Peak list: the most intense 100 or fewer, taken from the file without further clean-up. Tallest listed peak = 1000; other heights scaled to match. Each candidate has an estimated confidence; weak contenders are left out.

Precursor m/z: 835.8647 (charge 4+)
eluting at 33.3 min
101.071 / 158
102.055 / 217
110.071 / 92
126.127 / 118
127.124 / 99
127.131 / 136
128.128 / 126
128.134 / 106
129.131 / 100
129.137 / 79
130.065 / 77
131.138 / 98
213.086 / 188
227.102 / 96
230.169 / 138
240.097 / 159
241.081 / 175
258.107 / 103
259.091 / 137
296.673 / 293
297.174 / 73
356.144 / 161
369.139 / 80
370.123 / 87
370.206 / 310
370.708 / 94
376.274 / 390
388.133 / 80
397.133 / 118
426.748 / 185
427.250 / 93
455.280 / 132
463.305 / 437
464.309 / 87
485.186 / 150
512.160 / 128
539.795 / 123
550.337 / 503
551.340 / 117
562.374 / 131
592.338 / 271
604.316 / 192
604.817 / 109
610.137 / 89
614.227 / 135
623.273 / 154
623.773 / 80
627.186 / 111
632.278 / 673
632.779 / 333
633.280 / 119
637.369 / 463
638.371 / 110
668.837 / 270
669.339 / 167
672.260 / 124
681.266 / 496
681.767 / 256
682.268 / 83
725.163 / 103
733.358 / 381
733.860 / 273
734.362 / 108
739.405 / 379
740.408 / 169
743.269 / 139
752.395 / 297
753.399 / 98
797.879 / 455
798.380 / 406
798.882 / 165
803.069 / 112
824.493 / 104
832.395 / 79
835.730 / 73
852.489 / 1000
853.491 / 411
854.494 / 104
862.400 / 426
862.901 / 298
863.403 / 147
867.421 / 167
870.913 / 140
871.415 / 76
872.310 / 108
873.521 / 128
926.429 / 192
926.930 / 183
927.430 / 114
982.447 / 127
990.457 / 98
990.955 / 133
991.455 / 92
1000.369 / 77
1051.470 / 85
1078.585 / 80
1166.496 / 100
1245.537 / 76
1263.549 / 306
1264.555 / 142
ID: [TMT6plex]-GPAHFLPEEEEEEQQPDS[Phospho]DDDSSSK[TMT6plex] 0.99
Modified residues: a TMT 6/10/11-plex tag on the N-terminus, phosphorylation on S18 and a TMT 6/10/11-plex tag on K25 | Elemental formula: C131[13C]8H209N32[15N]2O59P | Error: -1.5 ppm | Intensity explained: 91% | Bond coverage: 19 of 24 | Protein's organism: Danio rerio | Precursor neutral mass: 3339.430 Da | Order taken from the database: G1-A3, P7-E8, P16-S18
Fragment annotation: [(101.071, "immonium Q"), (102.055, "immonium E"), (110.071, "immonium H"), (126.127, "tag reporter"), (127.124, "tag reporter"), (127.131, "tag reporter"), (128.128, "tag reporter"), (128.134, "tag reporter"), (129.131, "tag reporter"), (129.137, "tag reporter"), (131.138, "tag reporter"), (213.086, "internal-PD"), (227.102, "internal-PE"), (230.169, "whole tag"), (240.097, "internal-EQ-H2O"), (241.081, "internal-EE-H2O"), (258.107, "internal-EQ"), (259.091, "internal-EE"), (296.673, "b4^2"), (297.174, "b4^2 iso1"), (356.144, "internal-PEE"), (370.123, "internal-EEE-H2O"), (370.206, "b5^2"), (370.708, "b5^2 iso1"), (376.274, "y1"), (388.133, "internal-EEE"), (426.748, "b6^2"), (427.250, "b6^2 iso1"), (455.280, "b3"), (463.305, "y2"), (464.309, "y2 iso1"), (485.186, "internal-PEEE"), (539.795, "b8^2"), (550.337, "y3"), (551.340, "y3 iso1"), (592.338, "b4"), (604.316, "b9^2"), (604.817, "b9^2 iso1"), (610.137, "internal-PDS[Phospho]DD"), (614.227, "internal-PEEEE"), (632.278, "y10-H3PO4^2"), (632.779, "y10-H3PO4^2 iso1"), (633.280, "y10-H3PO4^2 iso2"), (637.369, "y4"), (638.371, "y4 iso1"), (668.837, "b10^2"), (669.339, "b10^2 iso1"), (672.260, "y10-H2O^2"), (681.266, "y10^2"), (681.767, "y10^2 iso1"), (682.268, "y10^2 iso2"), (725.163, "internal-PDS[Phospho]DDD"), (733.358, "b11^2"), (733.860, "b11^2 iso1"), (734.362, "b11^2 iso2"), (739.405, "b5"), (740.408, "b5 iso1"), (743.269, "internal-PEEEEE"), (752.395, "y5"), (753.399, "y5 iso1"), (797.879, "b12^2"), (798.380, "b12^2 iso1"), (798.882, "b12^2 iso2"), (824.493, "a6"), (852.489, "b6"), (853.491, "b6 iso1"), (854.494, "b6 iso2"), (862.400, "b13^2"), (862.901, "b13^2 iso1"), (863.403, "b13^2 iso2"), (867.421, "y6"), (926.429, "b14^2"), (926.930, "b14^2 iso1"), (927.430, "b14^2 iso2"), (982.447, "y7"), (990.457, "b15^2"), (990.955, "b15^2 iso1"), (991.455, "b15^2 iso2"), (1051.470, "y8-H3PO4"), (1078.585, "b8"), (1166.496, "y9-H3PO4"), (1263.549, "y10-H3PO4"), (1264.555, "y10-H3PO4 iso1")]

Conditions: Sampled organism(s): Danio rerio. The digest was prepared with trypsin. Instrument: Q Exactive Plus, HCD.